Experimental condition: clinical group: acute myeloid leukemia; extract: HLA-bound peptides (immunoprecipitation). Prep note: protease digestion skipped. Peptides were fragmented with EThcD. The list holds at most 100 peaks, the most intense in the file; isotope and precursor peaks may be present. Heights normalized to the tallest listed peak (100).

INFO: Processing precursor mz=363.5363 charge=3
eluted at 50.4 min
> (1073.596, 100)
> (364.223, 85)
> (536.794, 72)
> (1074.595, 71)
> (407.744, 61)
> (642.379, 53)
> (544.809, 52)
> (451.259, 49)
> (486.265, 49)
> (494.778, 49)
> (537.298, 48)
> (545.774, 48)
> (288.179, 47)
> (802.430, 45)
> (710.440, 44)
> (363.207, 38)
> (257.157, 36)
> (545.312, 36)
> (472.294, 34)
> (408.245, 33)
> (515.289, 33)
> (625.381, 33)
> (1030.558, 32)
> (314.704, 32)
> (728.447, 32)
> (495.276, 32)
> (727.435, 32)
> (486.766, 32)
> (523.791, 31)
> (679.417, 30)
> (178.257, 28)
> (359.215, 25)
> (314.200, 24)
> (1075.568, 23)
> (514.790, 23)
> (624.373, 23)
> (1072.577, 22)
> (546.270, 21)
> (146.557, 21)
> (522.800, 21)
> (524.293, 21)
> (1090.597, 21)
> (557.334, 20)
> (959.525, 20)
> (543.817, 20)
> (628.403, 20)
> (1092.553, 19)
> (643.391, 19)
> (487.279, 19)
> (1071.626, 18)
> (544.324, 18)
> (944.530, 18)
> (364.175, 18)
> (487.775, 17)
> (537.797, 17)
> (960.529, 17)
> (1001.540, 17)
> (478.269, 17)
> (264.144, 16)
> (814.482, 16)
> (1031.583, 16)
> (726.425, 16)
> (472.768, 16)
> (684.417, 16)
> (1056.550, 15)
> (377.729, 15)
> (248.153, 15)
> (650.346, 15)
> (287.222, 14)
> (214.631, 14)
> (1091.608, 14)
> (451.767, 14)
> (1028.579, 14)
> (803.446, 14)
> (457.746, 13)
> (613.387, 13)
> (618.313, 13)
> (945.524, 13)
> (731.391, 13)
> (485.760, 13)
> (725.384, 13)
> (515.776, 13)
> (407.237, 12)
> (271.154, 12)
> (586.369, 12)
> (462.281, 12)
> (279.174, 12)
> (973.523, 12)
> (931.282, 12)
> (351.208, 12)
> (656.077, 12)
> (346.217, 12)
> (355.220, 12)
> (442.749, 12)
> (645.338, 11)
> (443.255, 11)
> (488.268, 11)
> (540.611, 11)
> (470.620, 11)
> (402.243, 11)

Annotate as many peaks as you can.
z5 = 618.313 | z6 +L = 731.391 | z7 +A = 802.430 | b2 +NR = 271.154 | b7++ = 442.749 | b8++ +S = 486.265 | c2 +NR = 288.179 | c3 +A = 359.215 | c4 +L = 472.294 | c5 +R = 628.403 | c5++ = 314.704 | c6 +W = 814.482 | c6++ = 407.744 | c7++ +S = 451.259 | c8++ +S = 494.778 | z7+H = 803.446 | a3 = 314.200 | c6++ isotope = 408.245 | b7++ isotope = 443.255 | b8++ isotope = 486.766 | c8++ isotope = 495.276

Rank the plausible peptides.
NRALRWSSV
Confidence: 99%

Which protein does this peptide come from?
TAF6-like RNA polymerase II p300/CBP-associated factor-associated factor 65 kDa subunit 6L (TAF6L, Q9Y6J9), residues 69 to 77.

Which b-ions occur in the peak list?
b2, b7 and b8.